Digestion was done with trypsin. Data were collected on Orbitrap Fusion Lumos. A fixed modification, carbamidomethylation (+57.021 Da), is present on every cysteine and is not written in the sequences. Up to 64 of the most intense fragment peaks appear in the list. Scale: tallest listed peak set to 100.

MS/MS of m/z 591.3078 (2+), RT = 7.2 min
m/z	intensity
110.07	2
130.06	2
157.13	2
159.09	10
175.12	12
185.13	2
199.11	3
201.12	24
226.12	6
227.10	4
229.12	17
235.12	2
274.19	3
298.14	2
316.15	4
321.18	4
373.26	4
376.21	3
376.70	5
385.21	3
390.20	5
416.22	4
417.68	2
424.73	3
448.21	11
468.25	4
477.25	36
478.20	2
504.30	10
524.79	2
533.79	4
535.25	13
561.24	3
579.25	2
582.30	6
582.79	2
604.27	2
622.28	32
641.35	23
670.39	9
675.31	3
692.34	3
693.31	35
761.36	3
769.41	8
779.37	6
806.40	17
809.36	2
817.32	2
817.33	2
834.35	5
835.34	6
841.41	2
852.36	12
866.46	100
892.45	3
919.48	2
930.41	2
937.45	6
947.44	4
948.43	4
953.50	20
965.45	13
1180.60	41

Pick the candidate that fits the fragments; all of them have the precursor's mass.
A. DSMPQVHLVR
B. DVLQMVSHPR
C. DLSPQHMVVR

C fits best.

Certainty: 99%
Peak identities: 110.07 (imm. H) | 175.12 (y1) | 201.12 (a2) | 226.12 (PQ internal) | 229.12 (b2) | 274.19 (y2) | 298.14 (b3-H2O) | 316.15 (b3) | 321.18 (y5^2) | 373.26 (y3) | 376.70 (y6-NH3^2) | 385.21 (y6^2) | 468.25 (y8-H2O^2) | 477.25 (y8^2) | 504.30 (y4) | 524.79 (y9-H2O^2) | 533.79 (y9^2) | 582.30 (parent-H2O^2) | 582.79 (parent-NH3^2) | 641.35 (y5) | 769.41 (y6) | 809.36 (b7) | 866.46 (y7) | 953.50 (y8)